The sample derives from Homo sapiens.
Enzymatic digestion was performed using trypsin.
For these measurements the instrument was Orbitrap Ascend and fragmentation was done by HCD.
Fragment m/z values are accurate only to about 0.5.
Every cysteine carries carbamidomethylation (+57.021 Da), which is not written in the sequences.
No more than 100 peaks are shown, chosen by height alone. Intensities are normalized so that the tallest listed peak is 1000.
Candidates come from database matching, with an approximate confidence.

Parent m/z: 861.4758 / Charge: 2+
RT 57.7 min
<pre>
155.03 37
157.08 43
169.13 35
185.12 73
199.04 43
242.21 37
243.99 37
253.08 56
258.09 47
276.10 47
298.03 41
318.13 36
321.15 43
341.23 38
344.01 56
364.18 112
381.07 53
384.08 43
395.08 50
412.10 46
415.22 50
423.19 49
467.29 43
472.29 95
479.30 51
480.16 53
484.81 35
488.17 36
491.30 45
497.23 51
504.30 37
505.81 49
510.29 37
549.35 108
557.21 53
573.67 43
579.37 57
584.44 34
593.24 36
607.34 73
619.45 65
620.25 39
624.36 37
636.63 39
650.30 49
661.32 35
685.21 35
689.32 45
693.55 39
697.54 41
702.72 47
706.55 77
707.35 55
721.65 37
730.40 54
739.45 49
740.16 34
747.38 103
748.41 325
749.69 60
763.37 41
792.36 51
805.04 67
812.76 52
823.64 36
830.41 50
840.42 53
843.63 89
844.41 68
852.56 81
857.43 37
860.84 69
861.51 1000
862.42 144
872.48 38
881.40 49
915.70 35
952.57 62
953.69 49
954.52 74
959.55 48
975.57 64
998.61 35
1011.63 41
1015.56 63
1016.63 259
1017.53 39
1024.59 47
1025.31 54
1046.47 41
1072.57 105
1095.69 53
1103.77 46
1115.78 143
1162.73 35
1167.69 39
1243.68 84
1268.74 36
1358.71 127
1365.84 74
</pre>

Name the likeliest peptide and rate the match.
LLHDQVGVIQFGPYK(+8.01), 0.99

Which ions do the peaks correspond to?
y1 = 155.03, y2 = 318.13, b3 = 364.18, y3 = 415.22, y4 = 472.29, b4 = 479.30, a5 = 579.37, b5 = 607.34, y5 = 619.45, b6-NH3 = 689.32, b6 = 706.55, y6-NH3 = 730.40, y6 = 747.38, y13²⁺ = 748.41, b7 = 763.37, y14²⁺ = 805.04, precursor-H2O²⁺ = 852.56, y8 = 959.55, b9 = 975.57, y9 = 1016.63, y9 iso1 = 1017.53, y10 = 1115.78, y11 = 1243.68, y12 = 1358.71

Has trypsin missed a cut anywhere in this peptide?
It has none.

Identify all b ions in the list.
b3, b4, b5, b6, b7 and b9.

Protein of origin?
Coatomer subunit alpha (COPA, P53621), residues 942 to 956.